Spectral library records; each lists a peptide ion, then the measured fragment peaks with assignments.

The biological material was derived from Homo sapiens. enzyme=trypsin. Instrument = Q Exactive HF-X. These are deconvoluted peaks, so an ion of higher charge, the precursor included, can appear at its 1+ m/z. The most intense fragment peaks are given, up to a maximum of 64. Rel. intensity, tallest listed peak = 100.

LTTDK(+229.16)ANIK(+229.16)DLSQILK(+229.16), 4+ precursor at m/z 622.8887
- [230.171,100%] (cleaved tag)
- [376.277,75%] (y1)
- [136.076,71%]
- [489.362,54%] (y2)
- [110.072,48%]
- [559.387,43%]
- [1105.707,40%]
- [1347.835,36%]
- [1558.929,29%] (b10)
- [248.182,23%]
- [1218.792,21%]
- [1475.894,21%]
- [175.120,20%]
- [120.081,20%]
- [101.071,16%] (Imm-Q)
- [602.446,15%] (y3)
- [102.055,13%]
- [187.145,12%] (a2)
- [1773.985,11%]
- [475.346,11%]
- [1344.795,10%]
- [386.262,10%]
- [343.256,10%]
- [473.295,10%]
- [215.140,9%] (b2)
- [1319.840,9%]
- [197.129,9%] (b2-H2O)
- [488.835,9%]
- [330.272,8%]
- [1364.862,8%]
- [574.342,8%] (internal TDK(+229.16))
- [1402.910,8%] (y8)
- [237.124,7%]
- [473.332,7%]
- [1541.916,7%]
- [142.123,7%]
- [2274.410,7%] (y14)
- [1447.905,7%]
- [313.245,7%]
- [173.150,6%]
- [216.099,6%]
- [1128.717,6%]
- [1939.225,6%]
- [586.377,6%] (internal IK(+229.16)D)
- [2610.395,6%]
- [173.093,5%]
- [201.124,5%]
- [201.088,5%]
- [817.539,5%] (y5)
- [292.130,5%]
- [214.133,5%]
- [169.134,5%]
- [1077.714,5%]
- [2447.345,4%]
- [432.294,4%]
- [1575.944,4%]
- [212.104,4%]
- [999.662,4%]
- [532.362,4%]
- [119.050,4%]
- [715.388,4%]
- [558.385,4%]
- [1759.054,4%] (b12)
- [1259.748,4%]
How sure: high, 99%